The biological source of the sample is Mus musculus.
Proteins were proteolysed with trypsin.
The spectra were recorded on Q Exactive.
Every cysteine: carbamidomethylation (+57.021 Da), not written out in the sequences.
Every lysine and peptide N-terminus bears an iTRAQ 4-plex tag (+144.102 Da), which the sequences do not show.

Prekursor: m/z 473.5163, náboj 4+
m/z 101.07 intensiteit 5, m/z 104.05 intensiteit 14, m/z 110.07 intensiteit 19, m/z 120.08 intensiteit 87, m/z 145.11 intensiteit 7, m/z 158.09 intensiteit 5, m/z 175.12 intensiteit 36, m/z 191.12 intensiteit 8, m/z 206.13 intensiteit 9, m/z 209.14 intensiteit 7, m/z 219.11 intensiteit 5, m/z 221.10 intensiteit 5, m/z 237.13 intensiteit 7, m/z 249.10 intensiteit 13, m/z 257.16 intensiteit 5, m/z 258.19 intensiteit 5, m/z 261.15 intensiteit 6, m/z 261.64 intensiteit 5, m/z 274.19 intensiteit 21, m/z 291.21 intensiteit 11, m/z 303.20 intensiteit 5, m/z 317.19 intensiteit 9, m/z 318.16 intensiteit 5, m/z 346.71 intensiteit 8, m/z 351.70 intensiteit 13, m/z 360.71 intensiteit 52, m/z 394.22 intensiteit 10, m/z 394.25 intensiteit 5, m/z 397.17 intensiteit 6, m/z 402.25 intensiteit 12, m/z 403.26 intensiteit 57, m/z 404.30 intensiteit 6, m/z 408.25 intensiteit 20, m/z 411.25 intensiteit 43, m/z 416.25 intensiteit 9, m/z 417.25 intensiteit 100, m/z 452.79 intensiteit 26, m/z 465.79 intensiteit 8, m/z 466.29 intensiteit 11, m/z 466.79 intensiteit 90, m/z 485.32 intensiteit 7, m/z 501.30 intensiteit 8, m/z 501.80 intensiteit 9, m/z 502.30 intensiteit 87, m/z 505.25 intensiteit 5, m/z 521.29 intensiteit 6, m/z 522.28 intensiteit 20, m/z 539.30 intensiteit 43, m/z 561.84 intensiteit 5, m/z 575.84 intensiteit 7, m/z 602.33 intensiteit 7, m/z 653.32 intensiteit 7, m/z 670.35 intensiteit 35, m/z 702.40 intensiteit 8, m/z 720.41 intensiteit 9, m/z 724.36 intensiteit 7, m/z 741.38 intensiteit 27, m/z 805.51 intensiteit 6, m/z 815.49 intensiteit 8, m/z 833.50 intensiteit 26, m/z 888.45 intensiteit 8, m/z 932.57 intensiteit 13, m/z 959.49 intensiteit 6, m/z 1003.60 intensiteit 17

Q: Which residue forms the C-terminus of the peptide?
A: Arginine, R.

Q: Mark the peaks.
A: 175.12 y1 +R, 274.19 y2 +V, 411.25 y3 +H, 206.13 y3(2+), 539.30 y4 +Q, 670.35 y5 +M, 741.38 y6 +A, 888.45 y7 +F, 959.49 y8 +A, 317.19 b3(2+) +SKE, 720.41 b4 +S, 360.71 b4(2+), 833.50 b5 +L, 417.25 b5(2+), 932.57 b6 +V, 466.79 b6(2+), 1003.60 b7 +A, 502.30 b7(2+), 575.84 b8(2+) +F, 158.09 y1-NH3, 257.16 y2-NH3, 394.22 y3-NH3, 521.29 y4-H2O, 522.28 y4-NH3, 261.64 y4-NH3(2+), 653.32 y5-NH3, 724.36 y6-NH3, 702.40 b4-H2O, 351.70 b4-H2O(2+), 815.49 b5-H2O, 408.25 b5-H2O(2+), 805.51 a5, 191.12 AF-CO internal, 209.14 HV-CO internal, 219.11 AF internal, 237.13 HV internal, 397.17 MQH internal, 402.25 KE internal, 101.07 imm Q, 104.05 imm M, 110.07 imm H, 120.08 imm F, 145.11 cleaved tag

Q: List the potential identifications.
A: SKESLVAFAMQHVR
Est. probability: 0.99
Next best: n/a

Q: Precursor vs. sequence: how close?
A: Since the calculated m/z is 473.5170, the error works out to -1.5 ppm.

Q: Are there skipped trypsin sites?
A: Missed cleavages: 1; C-terminal to K2.

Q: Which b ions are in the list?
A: b3, b4, b5, b6, b7 and b8.

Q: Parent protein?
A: DnaJ homolog subfamily C member 10 (Dnajc10, Q9DC23), residues 221 to 234.